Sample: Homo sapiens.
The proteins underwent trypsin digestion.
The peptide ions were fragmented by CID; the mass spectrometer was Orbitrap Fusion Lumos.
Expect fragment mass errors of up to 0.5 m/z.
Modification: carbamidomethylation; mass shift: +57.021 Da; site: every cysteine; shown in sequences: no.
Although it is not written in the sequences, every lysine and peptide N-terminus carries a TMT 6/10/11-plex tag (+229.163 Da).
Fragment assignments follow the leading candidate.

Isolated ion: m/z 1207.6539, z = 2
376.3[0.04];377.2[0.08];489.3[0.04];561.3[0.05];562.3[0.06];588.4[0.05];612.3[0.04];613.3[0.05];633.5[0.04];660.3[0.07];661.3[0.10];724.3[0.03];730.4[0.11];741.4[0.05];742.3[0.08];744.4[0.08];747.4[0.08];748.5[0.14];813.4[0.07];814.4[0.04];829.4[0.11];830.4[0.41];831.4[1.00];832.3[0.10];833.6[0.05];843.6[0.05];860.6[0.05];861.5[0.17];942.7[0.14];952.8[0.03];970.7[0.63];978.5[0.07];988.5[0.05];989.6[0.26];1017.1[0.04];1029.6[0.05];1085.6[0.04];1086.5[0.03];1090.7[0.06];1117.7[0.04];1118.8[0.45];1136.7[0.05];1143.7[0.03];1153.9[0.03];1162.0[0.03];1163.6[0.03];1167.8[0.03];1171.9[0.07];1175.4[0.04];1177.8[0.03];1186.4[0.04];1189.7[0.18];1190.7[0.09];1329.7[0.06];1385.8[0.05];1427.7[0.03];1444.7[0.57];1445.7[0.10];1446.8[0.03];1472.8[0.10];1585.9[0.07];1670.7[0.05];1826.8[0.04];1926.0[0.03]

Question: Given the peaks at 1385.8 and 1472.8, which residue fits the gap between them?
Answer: They sit 87.0 apart, and that matches serine (S) (residue mass 87.0).

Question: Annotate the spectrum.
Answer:
376.3  y1
489.3  y2
588.4  y3
744.4  y5
970.7  y7
1085.6  y8
1385.8  y11
1472.8  y12
1585.9  y13
730.4  b4
829.4  b5
942.7  b6
1029.6  b7
1329.7  b10
1444.7  b11
1670.7  b13
1826.8  b15
1926.0  b16
1427.7  b11-NH3
1445.7  b11 iso1

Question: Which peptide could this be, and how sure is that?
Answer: WGQEVISGNEDPEGVVLK (near certain)

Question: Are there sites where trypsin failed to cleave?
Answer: No, none.

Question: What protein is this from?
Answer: Epithelial discoidin domain-containing receptor 1 (DDR1, Q08345), residues 136 to 153.

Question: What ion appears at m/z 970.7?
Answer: The signal at m/z 970.7 corresponds to y7, namely the last 7 residues (PEGVVLK), charge 1+.